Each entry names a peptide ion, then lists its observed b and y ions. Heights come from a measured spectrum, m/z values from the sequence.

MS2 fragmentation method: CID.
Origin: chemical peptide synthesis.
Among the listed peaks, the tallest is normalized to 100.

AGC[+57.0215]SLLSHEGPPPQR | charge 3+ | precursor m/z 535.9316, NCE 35
175.119	2	y1
249.145	8	y4^2+
289.096	13	b3
297.672	30	y5^2+
303.178	1	y2
326.182	4	y6^2+
376.129	3	b4
400.230	9	y3
459.233	14	y8^2+
478.219	11	b9^2+
489.213	28	b5
497.283	31	y4
502.749	48	y9^2+
506.729	16	b10^2+
555.256	12	b11^2+
559.291	69	y10^2+
594.336	28	y5
602.297	11	b6
615.833	36	y11^2+
651.357	12	y6
652.309	5	b13^2+
659.349	100	y12^2+
689.329	5	b7
739.364	47	y13^2+
767.875	17	y14^2+
780.400	4	y7
826.388	3	b8
917.459	1	y8
955.430	2	b9
1004.491	1	y9
1012.452	14	b10
1109.504	1	b11
1206.557	1	b12

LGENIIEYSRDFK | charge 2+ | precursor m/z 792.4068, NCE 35
294.181	32	y2
300.155	2	b3
408.206	1	y6^2+
409.208	3	y3
414.198	10	b4
472.727	1	y7^2+
527.282	15	b5
529.269	2	y8^2+
565.309	7	y4
585.811	1	y9^2+
588.306	2	b10^2+
640.366	8	b6
642.833	29	y10^2+
645.820	7	b11^2+
652.341	18	y5
707.354	11	y11^2+
719.354	4	b12^2+
735.865	10	y12^2+
769.409	9	b7
815.405	36	y6
932.472	4	b8
944.447	60	y7
1019.504	1	b9
1057.531	83	y8
1170.615	9	y9
1175.605	6	b10
1284.658	3	y10
1290.632	100	b11
1413.701	1	y11
1437.701	13	b12
1470.722	1	y12

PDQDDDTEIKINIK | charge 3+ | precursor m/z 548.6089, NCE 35
213.087	14	b2
244.166	7	y4^2+
260.197	4	y2
308.213	2	y5^2+
341.146	8	b3
364.755	34	y6^2+
374.240	44	y3
429.276	8	y7^2+
456.173	13	b4
479.800	80	y8^2+
487.324	27	y4
571.199	13	b5
594.827	27	y10^2+
615.419	28	y5
635.794	8	b11^2+
652.341	37	y11^2+
686.226	36	b6
692.815	14	b12^2+
716.370	74	y12^2+
728.503	100	y6
749.357	12	b13^2+
773.883	92	y13^2+
787.274	3	b7
857.545	5	y7
916.317	13	b8
958.593	4	y8
1029.401	4	b9
1073.620	1	y9
1157.496	1	b10
1303.674	1	y11

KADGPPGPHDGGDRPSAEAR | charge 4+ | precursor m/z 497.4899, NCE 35
158.087	1	b3^2+
175.119	2	y1
188.103	1	y3^2+
200.139	2	b2
235.124	1	b5^2+
246.156	28	y2
267.138	1	y5^2+
301.154	1	y8^3+
312.161	1	b7^2+
315.166	5	b3
339.169	1	y10^3+
343.830	1	b11^3+
372.188	1	b4
375.199	1	y3
377.511	1	y11^3+
393.714	9	y7^2+
423.197	4	y12^3+
429.217	6	b9^2+
446.236	1	y4
451.228	1	y8^2+
453.213	4	b14^3+
455.548	12	y13^3+
469.241	3	b5
474.555	2	y14^3+
479.739	8	y9^2+
485.564	8	b15^3+
486.730	8	b10^2+
506.906	7	y15^3+
508.249	22	y10^2+
514.575	1	b16^3+
515.241	1	b11^2+
533.268	2	y5
538.254	2	b17^3+
539.257	33	y16^3+
558.264	82	y17^3+
565.763	16	y11^2+
566.293	15	b6
596.607	55	y18^3+
601.265	4	b13^2+
604.947	3	b19^3+
620.286	100	y19^3+
623.315	11	b7
630.321	8	y6
634.292	9	y12^2+
682.819	12	y13^2+
711.329	12	y14^2+
720.367	1	b8
727.842	1	b15^2+
759.856	28	y15^2+
786.422	1	y7
808.382	4	y16^2+
836.893	2	y17^2+
857.426	1	b9
871.398	1	b18^2+
894.406	1	y18^2+
906.917	1	b19^2+
1015.492	1	y10
1201.523	1	b13

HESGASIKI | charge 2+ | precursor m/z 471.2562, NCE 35
230.660	1	y4^2+
260.197	26	y2
267.109	31	b2
285.119	2	b6^2+
294.689	1	y6^2+
338.205	1	y7^2+
341.661	1	b7^2+
354.141	3	b3
373.281	5	y3
402.727	1	y8^2+
405.709	12	b8^2+
411.162	1	b4
460.313	4	y4
482.199	7	b5
531.350	1	y5
569.231	16	b6
588.372	6	y6
675.404	49	y7
682.315	100	b7
804.446	18	y8
810.410	15	b8

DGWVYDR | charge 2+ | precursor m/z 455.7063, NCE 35
173.056	3	b2
175.119	17	y1
276.642	1	y4^2+
290.146	6	y2
359.135	85	b3
369.682	23	y5^2+
398.193	2	y6^2+
453.209	1	y3
458.203	1	b4
552.278	100	y4
621.267	3	b5
736.294	2	b6
738.357	5	y5
795.378	1	y6

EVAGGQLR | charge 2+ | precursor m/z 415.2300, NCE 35
175.119	15	y1
229.118	10	b2
237.145	1	y4^2+
265.656	2	y5^2+
288.203	34	y2
300.155	4	b3
301.174	100	y6^2+
350.709	3	y7^2+
357.177	5	b4
473.283	23	y4
530.305	43	y5
542.257	1	b6
601.342	35	y6
655.341	2	b7
700.410	1	y7

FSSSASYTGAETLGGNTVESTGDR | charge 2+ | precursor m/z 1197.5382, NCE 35
347.167	1	y3
409.172	1	b4
448.215	3	y4
480.209	2	b5
535.247	15	y5
567.241	1	b6
603.291	1	y12^2+
664.290	25	y6
730.304	2	b7
763.358	10	y7
782.366	1	y16^2+
831.352	3	b8
832.890	2	y17^2+
864.406	14	y8
888.373	1	b9
914.421	3	y18^2+
957.937	2	y19^2+
959.411	4	b10
978.449	10	y9
1035.470	24	y10
1036.972	10	y21^2+
1088.453	8	b11
1092.492	100	y11
1124.004	2	y23^2+
1189.501	1	b12
1205.576	20	y12
1302.585	14	b13
1306.623	39	y13
1359.606	5	b14
1416.628	2	b15
1435.666	24	y14
1506.703	8	y15
1530.671	5	b16
1563.724	37	y16
1631.718	3	b17
1664.772	33	y17
1730.787	8	b18
1827.836	10	y18
1859.829	9	b19
1914.868	9	y19
1946.861	1	b20
1985.905	2	y20

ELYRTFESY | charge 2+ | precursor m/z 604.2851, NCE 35
182.081	27	y1
243.134	5	b2
269.113	100	y2
332.177	1	b5^2+
398.156	14	y3
405.711	1	b6^2+
406.197	2	b3
470.232	4	b7^2+
483.222	2	y7^2+
513.748	24	b8^2+
545.224	11	y4
562.298	11	b4
646.272	14	y5
663.346	8	b5
802.373	14	y6
810.414	21	b6
939.457	66	b7
965.436	21	y7
1026.489	25	b8
1078.520	1	y8

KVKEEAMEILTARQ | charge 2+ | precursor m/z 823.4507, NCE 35
303.178	2	y2
356.266	2	b3
374.215	6	y3
473.239	5	b8^2+
475.262	3	y4
481.260	3	y8^2+
485.308	3	b4
516.779	2	y9^2+
581.300	2	y10^2+
586.323	7	b10^2+
588.346	4	y5
614.351	14	b5
636.847	8	b11^2+
645.822	6	y11^2+
672.366	4	b12^2+
685.388	7	b6
701.430	34	y6
709.869	7	y12^2+
750.416	100	b13^2+
759.403	34	y13^2+
830.473	1	y7
945.471	5	b8
961.514	2	y8
1032.551	34	y9
1058.555	3	b9
1161.593	13	y10
1171.639	9	b10
1272.687	5	b11
1290.636	1	y11
1343.724	1	b12
1418.731	1	y12
1499.825	8	b13
1517.799	4	y13

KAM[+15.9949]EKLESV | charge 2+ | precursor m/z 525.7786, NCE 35
200.139	4	b2
205.118	25	y2
288.174	1	y5^2+
302.660	1	b5^2+
334.161	4	y3
347.175	5	b3
359.202	4	b6^2+
423.723	34	b7^2+
426.213	8	y7^2+
447.245	3	y4
461.731	2	y8^2+
467.239	47	b8^2+
476.217	100	b4
575.340	8	y5
604.312	14	b5
704.383	7	y6
717.396	18	b6
846.439	36	b7
851.418	13	y7
922.455	35	y8
933.471	2	b8

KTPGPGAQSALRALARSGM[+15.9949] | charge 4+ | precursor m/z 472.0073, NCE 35
164.105	1	b3^2+
166.053	1	y1
223.075	1	y2
230.150	14	b2
241.142	1	b5^2+
269.653	5	b6^2+
293.161	1	y8^3+
305.171	20	b7^2+
310.107	1	y3
325.668	1	y6^2+
327.203	2	b3
330.855	1	y9^3+
354.534	1	y10^3+
361.187	4	y7^2+
369.201	28	b8^2+
383.545	10	y11^3+
384.224	10	b4
388.888	8	b12^3+
412.717	27	b9^2+
439.237	11	y8^2+
448.235	7	b10^2+
449.910	14	y13^3+
450.261	14	b14^3+
466.208	2	y4
468.917	1	y14^3+
473.940	1	b15^3+
481.277	1	b5
495.779	28	y9^2+
501.268	3	y15^3+
504.777	1	b11^2+
520.275	10	y16^3+
525.974	4	b16^3+
531.298	56	y10^2+
537.245	15	y5
538.298	12	b6
552.626	37	y17^3+
554.985	1	b17^3+
573.992	5	b18^3+
574.814	100	y11^2+
582.828	1	b12^2+
586.309	10	y18^3+
609.336	17	b7
618.346	12	b13^2+
638.843	56	y12^2+
650.329	3	y6
674.362	6	y13^2+
674.888	6	b14^2+
702.872	10	y14^2+
710.407	1	b15^2+
721.366	1	y7
737.394	4	b8
751.399	1	y15^2+
779.910	1	y16^2+
788.458	1	b16^2+
824.426	1	b9
828.436	1	y17^2+
1164.648	1	b12

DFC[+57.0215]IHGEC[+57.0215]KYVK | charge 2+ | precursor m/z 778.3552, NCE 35
246.181	5	y2
263.103	3	b2
409.245	11	y3
413.710	1	y6^2+
423.133	30	b3
442.221	1	y7^2+
510.750	12	y8^2+
536.217	6	b4
537.340	7	y4
567.292	7	y9^2+
574.237	6	b9^2+
647.308	43	y10^2+
655.768	33	b10^2+
673.276	37	b5
697.370	25	y5
705.302	52	b11^2+
720.842	100	y11^2+
730.298	9	b6
826.413	8	y6
859.340	23	b7
883.434	80	y7
1019.371	13	b8
1020.493	88	y8
1133.577	17	y9
1147.466	25	b9
1293.608	13	y10
1310.529	3	b10
1409.598	19	b11